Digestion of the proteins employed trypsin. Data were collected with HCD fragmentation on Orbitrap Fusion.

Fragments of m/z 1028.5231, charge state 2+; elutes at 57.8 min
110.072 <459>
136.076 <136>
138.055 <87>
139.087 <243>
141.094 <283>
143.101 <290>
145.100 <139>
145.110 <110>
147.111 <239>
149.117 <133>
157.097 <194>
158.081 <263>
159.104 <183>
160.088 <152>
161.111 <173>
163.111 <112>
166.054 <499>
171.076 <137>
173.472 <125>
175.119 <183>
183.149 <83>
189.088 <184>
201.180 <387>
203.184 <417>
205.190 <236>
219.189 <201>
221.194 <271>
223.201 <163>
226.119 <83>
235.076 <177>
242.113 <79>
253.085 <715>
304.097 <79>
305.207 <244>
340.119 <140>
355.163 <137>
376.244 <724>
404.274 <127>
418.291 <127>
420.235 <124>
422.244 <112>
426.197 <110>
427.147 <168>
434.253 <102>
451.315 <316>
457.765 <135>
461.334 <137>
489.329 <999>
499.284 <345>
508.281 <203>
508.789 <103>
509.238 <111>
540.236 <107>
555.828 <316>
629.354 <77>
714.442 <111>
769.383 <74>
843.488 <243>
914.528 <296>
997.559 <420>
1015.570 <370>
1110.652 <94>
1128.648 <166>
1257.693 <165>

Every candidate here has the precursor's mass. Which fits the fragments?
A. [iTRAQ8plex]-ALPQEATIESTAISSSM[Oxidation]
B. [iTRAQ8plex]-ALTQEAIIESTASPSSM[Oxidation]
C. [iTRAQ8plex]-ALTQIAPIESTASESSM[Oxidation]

The answer is A.

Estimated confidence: 99%
Matched peaks:
* 166.054 = y1
* 189.088 = y2-CH4SO
* 235.076 = y2-H2O
* 253.085 = y2
* 340.119 = y3
* 355.163 = internal PQE
* 376.244 = b1
* 426.197 = internal PQEA
* 427.147 = y4
* 461.334 = a2
* 489.329 = b2
* 540.236 = y5
* 714.442 = b4
* 843.488 = b5
* 914.528 = b6
* 997.559 = b7-H2O
* 1015.570 = b7
* 1110.652 = b8-H2O
* 1128.648 = b8
* 1257.693 = b9